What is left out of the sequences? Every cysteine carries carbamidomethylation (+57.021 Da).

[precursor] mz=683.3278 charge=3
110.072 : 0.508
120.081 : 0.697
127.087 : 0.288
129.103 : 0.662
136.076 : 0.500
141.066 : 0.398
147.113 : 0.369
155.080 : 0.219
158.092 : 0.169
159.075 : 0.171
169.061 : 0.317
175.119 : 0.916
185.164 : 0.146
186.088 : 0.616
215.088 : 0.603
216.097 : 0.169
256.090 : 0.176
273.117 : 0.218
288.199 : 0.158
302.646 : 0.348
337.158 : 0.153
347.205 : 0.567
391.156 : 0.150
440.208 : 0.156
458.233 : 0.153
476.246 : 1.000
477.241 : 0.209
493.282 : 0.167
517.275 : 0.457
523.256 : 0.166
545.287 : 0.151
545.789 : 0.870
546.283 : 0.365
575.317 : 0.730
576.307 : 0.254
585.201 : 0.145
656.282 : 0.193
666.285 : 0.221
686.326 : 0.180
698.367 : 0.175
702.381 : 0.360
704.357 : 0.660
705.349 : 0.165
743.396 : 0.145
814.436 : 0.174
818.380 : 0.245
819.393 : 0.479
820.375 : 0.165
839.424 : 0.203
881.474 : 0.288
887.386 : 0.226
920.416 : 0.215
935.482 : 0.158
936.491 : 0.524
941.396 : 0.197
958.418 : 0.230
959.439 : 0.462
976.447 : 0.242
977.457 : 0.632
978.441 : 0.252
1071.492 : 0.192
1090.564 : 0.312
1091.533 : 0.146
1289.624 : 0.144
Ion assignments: 175.119 = y1 +R; 347.205 = y3 +AT; 476.246 = y4 +E; 575.317 = y5 +V; 704.357 = y6 +E; 819.393 = y7 +N[Deamidated]; 920.416 = y8 +T; 977.457 = y9 +G; 1289.624 = y13; 186.088 = b2 +AN; 273.117 = b3 +S; 887.386 = b9; 458.233 = y4-H2O; 959.439 = y9-H2O; 705.349 = y14-NH3++; 169.061 = b2-NH3; 256.090 = b3-NH3; 941.396 = b10-NH3; 158.092 = a2; 141.066 = int GT-H2O; 159.075 = int GT; 110.072 = imm. H; 136.076 = imm. Y
Ranking:
  ANSYSVHGAALGTN[Deamidated]EVEATR	high, 98%
Mods: deamidation on N14; Error: +0.4 ppm; Backbone bonds with an ion: 12 of 19; Observed mass: 2046.962 Da

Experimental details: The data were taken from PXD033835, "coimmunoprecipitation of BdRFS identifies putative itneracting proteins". The analysed material came from Brachypodium distachyon. Digestion enzyme: trypsin. The fragmentation method was HCD, and the measurements were made on Q Exactive HF.